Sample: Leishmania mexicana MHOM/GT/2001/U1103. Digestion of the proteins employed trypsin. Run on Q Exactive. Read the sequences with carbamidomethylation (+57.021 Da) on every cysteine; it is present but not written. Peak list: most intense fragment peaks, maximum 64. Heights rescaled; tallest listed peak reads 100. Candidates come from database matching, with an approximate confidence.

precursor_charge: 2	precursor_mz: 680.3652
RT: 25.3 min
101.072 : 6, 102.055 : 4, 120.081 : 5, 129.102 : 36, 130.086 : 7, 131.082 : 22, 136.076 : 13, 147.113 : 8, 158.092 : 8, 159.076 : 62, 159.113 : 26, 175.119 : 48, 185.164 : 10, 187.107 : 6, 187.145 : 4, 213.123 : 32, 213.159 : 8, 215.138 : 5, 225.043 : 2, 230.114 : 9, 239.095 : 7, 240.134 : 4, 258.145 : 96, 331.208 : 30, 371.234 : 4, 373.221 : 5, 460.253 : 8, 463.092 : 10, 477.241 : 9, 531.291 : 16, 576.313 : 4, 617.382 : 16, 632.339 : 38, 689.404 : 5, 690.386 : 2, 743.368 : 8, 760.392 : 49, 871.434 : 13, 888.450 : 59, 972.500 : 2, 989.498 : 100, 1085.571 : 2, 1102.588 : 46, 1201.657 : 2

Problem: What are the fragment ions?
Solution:
175.119 → y1
331.208 → y3
460.253 → y4
531.291 → y5
632.339 → y6
760.392 → y7
888.450 → y8
989.498 → y9
1102.588 → y10
1201.657 → y11
159.076 → b2
258.145 → b3
371.234 → b4
158.092 → y1-NH3
743.368 → y7-NH3
871.434 → y8-NH3
1085.571 → y10-NH3
240.134 → b3-H2O
131.082 → a2
185.164 → int(VL-CO)
187.145 → int(LT-CO)
213.159 → int(VL)
215.138 → int(LT)
230.114 → int(TQ)
101.072 → imm Q
102.055 → imm E

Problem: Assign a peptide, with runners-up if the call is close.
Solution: SAVLTQQTAEGVR, confident, 99%

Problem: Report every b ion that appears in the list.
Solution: b2, b3 and b4.

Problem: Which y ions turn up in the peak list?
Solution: y1, y3, y4, y5, y6, y7, y8, y9, y10 and y11.